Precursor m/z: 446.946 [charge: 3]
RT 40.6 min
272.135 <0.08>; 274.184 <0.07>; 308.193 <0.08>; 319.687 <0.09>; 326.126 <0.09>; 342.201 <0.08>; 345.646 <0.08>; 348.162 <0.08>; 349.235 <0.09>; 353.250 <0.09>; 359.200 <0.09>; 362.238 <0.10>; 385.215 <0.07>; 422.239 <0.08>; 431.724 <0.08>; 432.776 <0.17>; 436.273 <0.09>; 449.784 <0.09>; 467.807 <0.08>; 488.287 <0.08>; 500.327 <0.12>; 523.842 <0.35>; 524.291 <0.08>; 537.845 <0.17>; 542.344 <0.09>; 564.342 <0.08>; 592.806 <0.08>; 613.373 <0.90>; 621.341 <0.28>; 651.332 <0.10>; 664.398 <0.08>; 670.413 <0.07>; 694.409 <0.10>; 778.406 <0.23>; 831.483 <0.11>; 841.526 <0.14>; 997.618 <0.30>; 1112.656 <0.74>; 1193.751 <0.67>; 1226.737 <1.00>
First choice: LIDRPIRPLFV, high
Modified residues: none; Elemental formula: C64H107N17O14; Monoisotopic mass: 1337.8183 Da; Bond coverage: 6 of 10; Protein match: Polyribonucleotide nucleotidyltransferase (pnp, B8GWZ0); Residues: 94-104; Taxon: Caulobacter vibrioides; Precursor neutral mass: 1337.816 Da; Specificity: one end was not made by the enzyme; Stretches of unproven order: P5-R7, P8-L9, F10-V11
Identified fragments: 841.526 = y7, 997.618 = y8, 1112.656 = y9, 613.373 = y10^2+, 342.201 = b3, 432.776 = b7^2+, 537.845 = b9^2+

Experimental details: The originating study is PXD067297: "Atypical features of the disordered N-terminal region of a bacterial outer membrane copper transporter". The biological source of the sample is Caulobacter vibrioides NA1000. Proteolytic enzyme: trypsin. The spectra were recorded on timsTOF Pro.